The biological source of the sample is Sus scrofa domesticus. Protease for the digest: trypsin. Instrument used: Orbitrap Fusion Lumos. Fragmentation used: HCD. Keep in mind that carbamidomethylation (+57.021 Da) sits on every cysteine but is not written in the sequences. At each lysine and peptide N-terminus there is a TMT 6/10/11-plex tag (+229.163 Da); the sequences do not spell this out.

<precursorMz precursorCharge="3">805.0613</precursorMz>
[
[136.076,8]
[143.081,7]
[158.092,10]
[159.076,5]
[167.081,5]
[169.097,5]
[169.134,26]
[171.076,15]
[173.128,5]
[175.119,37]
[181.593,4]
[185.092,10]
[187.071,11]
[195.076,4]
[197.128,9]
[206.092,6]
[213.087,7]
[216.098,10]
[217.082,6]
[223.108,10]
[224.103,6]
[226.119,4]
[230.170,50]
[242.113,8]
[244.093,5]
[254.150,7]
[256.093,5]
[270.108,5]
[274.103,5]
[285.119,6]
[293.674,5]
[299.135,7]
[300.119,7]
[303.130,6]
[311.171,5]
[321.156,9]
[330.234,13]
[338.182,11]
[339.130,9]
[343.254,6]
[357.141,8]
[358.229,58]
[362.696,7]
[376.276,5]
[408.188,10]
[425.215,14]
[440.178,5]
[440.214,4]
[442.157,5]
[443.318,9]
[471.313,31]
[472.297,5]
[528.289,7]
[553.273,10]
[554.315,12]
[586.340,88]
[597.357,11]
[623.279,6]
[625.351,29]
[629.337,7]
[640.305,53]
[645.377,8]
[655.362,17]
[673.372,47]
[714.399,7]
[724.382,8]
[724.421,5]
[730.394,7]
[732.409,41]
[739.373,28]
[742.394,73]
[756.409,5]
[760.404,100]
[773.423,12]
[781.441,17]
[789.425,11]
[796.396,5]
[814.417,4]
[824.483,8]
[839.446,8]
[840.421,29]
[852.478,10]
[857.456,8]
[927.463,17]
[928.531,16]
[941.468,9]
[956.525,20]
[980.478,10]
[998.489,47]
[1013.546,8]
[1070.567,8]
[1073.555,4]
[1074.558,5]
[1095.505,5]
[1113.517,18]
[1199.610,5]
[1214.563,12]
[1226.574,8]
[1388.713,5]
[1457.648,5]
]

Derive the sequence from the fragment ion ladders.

The precursor has m/z 805.0613 and charge 3+, which gives a neutral mass of 2412.162 Da.

y series, read from the C-terminus, beginning at water plus a proton (19.018):
y1 175.119: +156.101 = R
y2 338.182: +163.063 = Y
y3 425.215: +87.033 = S
y4 553.273: +128.058 = Q
y5 640.305: +87.032 = S
y6 739.373: +99.068 = V
y7 840.421: +101.048 = T
y8 941.468: +101.047 = T
y9 998.489: +57.021 = G
y10 1113.517: +115.028 = D
y11 1214.563: +101.046 = T
y? 1457.648: +243.085 = a mass that would fit D + Q, or E + N, or G + W
Subtracting the last y ion from MH+: 955.52 = a gap that this step does not resolve

We read the b series from the N-terminus, starting from a proton (1.007):
b1 358.229: +357.222 = Q with the terminal +229.16
b2 471.313: +113.084 = L/I
b3 586.340: +115.027 = D
b4 673.372: +87.032 = S
b5 760.404: +87.032 = S
b6 857.456: +97.052 = P
b7 956.525: +99.069 = V
b8 1013.546: +57.021 = G
b9 1070.567: +57.021 = G
b10 1199.610: +129.043 = E

With a calculated mass of 2412.161 Da, QIDSSPVGGETDGTTVSQSYR is the matched peptide. The ladders do not distinguish L from I.

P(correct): 0.99
Peak identities: Y immonium (136.076), y1-NH3 (158.092), int GT (159.076), int SP-H2O (167.081), int PV-CO (169.134), y1 (175.119), int SP (185.092), int GE (187.071), int PV (197.128), int SQ (216.098), int TD (217.082), cleaved tag (230.170), int GGE (244.093), int PVG (254.150), int TDG-H2O (256.093), int TDG (274.103), int SQS-H2O (285.119), int SQS (303.130), int PVGG (311.171), y2-NH3 (321.156), a1 (330.234), y2 (338.182), b1 (358.229), y3-NH3 (408.188), y3 (425.215), int PVGGE (440.214), a2 (443.318), b2 (471.313), y4 (553.273), b3 (586.340), y5-NH3 (623.279), y5 (640.305), a4 (645.377), b4-H2O (655.362), b4 (673.372), a5 (732.409), y6 (739.373), b5-H2O (742.394), b5 (760.404), b6-H2O (839.446), y7 (840.421), b6 (857.456), a7 (928.531), y8 (941.468), b7 (956.525), y9-H2O (980.478), y9 (998.489), b8 (1013.546), b9 (1070.567), y10-H2O (1095.505), y10 (1113.517), b10 (1199.610), y11 (1214.563), y14 (1457.648)